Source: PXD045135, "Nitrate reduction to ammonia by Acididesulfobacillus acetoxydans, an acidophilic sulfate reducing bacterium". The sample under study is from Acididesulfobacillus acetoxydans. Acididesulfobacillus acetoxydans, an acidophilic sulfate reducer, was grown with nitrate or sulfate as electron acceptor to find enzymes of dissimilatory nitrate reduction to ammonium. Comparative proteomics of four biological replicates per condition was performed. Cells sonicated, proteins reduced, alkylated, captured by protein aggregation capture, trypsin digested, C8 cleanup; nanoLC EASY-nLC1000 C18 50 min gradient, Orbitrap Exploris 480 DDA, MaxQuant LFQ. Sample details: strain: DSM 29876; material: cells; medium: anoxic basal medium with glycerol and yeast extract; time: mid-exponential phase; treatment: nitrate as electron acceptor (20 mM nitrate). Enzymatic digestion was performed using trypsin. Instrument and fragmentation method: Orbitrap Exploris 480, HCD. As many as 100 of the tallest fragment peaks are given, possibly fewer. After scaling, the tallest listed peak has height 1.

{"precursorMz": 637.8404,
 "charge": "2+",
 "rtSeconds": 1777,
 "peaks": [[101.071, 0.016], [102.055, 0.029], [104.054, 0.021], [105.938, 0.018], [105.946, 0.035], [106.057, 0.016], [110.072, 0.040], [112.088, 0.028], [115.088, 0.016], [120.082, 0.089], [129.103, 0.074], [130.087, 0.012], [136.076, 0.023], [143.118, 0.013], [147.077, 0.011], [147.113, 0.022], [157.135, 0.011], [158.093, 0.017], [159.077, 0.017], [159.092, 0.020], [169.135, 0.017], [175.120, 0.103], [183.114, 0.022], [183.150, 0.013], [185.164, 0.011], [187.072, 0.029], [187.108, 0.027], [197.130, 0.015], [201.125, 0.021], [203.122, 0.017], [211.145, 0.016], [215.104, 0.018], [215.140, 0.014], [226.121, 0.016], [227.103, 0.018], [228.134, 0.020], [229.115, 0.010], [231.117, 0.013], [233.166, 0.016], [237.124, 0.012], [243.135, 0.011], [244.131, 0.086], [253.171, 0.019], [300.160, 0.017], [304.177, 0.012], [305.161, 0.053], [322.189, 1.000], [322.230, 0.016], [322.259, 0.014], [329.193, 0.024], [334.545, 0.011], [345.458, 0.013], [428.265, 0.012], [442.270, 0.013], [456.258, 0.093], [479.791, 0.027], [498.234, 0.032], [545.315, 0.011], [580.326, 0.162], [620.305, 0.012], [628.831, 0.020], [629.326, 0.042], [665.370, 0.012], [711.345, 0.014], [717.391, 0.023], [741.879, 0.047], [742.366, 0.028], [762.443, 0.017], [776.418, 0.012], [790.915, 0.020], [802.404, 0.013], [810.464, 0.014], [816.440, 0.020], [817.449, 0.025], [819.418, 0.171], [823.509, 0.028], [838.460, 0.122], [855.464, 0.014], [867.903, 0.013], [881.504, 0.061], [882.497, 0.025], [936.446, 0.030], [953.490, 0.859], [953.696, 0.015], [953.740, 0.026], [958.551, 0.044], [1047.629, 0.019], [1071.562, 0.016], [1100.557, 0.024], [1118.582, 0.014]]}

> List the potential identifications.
{"DALRPWVDFR": "99%"}

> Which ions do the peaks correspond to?
112.088 (immonium R-NH3) | 120.082 (immonium F) | 158.093 (y1-NH3) | 159.077 (a2) | 159.092 (immonium W) | 175.120 (y1) | 187.072 (b2) | 187.108 (internal VD-CO) | 215.104 (internal VD) | 300.160 (b3) | 304.177 (y2-H2O) | 305.161 (y2-NH3) | 322.189 (y2) | 428.265 (a4) | 456.258 (b4) | 498.234 (internal PWVD) | 580.326 (y9++) | 628.831 (parent-H2O++) | 629.326 (parent-NH3++) | 810.464 (a7) | 819.418 (y6) | 838.460 (b7) | 953.490 (b8) | 1100.557 (b9)